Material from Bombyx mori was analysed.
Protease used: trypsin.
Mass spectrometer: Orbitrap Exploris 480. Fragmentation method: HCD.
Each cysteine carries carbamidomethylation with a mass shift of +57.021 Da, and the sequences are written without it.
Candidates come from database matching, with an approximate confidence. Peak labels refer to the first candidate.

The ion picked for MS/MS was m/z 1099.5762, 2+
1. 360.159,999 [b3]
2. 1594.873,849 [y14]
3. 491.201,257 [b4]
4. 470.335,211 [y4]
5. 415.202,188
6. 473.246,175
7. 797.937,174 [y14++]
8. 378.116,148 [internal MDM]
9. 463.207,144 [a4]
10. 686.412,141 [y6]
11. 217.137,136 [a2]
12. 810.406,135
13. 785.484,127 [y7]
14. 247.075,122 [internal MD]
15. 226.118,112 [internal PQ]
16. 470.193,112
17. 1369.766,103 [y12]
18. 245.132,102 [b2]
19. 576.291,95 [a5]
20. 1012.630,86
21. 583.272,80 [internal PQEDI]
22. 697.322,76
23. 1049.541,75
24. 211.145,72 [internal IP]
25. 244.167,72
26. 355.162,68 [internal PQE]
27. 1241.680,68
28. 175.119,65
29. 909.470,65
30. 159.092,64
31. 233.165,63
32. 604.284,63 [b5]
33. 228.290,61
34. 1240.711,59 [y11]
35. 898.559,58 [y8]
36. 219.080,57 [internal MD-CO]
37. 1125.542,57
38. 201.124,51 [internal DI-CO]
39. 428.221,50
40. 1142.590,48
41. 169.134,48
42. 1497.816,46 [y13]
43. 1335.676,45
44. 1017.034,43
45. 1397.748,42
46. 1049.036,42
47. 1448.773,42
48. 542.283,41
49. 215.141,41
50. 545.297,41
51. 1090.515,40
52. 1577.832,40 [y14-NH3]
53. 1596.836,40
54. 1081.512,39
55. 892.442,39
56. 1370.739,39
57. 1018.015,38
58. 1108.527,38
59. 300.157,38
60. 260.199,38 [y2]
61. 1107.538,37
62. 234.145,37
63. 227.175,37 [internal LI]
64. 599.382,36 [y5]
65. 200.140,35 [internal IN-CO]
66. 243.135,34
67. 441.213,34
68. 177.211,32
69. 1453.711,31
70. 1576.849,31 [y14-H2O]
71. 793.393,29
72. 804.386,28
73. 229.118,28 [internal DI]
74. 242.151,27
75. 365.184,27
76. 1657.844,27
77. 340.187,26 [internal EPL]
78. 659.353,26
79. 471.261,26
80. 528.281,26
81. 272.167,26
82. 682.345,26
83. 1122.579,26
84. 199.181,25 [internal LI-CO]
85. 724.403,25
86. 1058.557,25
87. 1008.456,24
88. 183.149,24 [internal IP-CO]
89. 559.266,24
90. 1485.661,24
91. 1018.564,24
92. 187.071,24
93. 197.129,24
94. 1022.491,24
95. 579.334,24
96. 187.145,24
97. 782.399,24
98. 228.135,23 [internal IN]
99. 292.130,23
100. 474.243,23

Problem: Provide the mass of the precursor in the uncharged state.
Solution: The neutral mass is 2197.138 Da, from (m/z − 1.00728) × 2.

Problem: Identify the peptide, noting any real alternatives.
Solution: LMDMIPQEDINIVSEPLIK, 99%

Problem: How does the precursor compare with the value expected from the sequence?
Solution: The calculated m/z equals 1099.5760; accordingly, the error equals +0.2 ppm.

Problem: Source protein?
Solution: Achaete scute target 1 (A0A8R2G8Y0), residues 390 to 408; it is shared, with other genes numbering 1.